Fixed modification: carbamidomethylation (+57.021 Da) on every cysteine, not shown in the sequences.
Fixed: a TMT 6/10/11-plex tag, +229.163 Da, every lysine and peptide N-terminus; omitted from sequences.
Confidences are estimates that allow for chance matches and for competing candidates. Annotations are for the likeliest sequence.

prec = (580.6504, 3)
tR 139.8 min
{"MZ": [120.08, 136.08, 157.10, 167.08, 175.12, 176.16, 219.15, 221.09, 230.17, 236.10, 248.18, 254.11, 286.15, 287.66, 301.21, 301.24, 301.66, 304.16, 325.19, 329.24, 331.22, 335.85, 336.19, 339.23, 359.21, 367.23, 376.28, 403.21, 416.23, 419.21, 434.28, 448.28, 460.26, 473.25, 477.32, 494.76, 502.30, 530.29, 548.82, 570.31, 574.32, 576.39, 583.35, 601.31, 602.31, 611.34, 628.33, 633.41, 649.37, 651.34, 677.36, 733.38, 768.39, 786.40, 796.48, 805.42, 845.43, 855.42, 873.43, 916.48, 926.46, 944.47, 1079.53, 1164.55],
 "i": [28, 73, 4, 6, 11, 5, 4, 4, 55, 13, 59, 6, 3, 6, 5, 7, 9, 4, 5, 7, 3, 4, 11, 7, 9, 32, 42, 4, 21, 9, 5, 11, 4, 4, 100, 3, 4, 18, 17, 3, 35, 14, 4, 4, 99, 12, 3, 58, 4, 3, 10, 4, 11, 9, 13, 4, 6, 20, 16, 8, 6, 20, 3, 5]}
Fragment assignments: Imm-Y (136.08), internal GV (157.10), internal YG (221.09), tag ion (230.17), a1 (331.22), b1 (359.21), y1 (376.28), b2 (416.23), y2 (477.32), a3 (574.32), y3 (576.39), b3 (602.31), y4 (633.41), b5-H2O (768.39), b5 (786.40), y5 (796.48), a6 (845.43), b6-H2O (855.42), b6 (873.43), a7 (916.48), b7-H2O (926.46), b7 (944.47), b9 (1164.55)
Proposed sequence: EGWPSSAYGVTK
How sure: 0.99
Other candidates: none in contention
Modified residues: only the fixed ones; Precursor mass error: -0.1 ppm; Share of listed intensity explained: 63%; Cleavages seen: 10 of 11; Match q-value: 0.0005; Protein's organism: Homo sapiens; Stretches of unproven order: P4-S5

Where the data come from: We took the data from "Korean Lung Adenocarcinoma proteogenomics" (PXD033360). Material from Homo sapiens was analysed. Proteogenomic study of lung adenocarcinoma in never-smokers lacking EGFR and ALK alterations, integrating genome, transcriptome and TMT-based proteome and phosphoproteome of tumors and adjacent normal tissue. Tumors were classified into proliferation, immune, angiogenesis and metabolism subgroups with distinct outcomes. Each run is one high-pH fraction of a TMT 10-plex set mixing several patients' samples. Recorded for this sample: material: lung tissue; clinical group: never-smoker lung adenocarcinoma without EGFR or ALK alteration; extract: tryptic peptides, high-pH reversed-phase fraction, global proteome; fraction: 23. The protein sample was treated with trypsin for digestion. Fragment spectra were generated by HCD and measured on Q Exactive.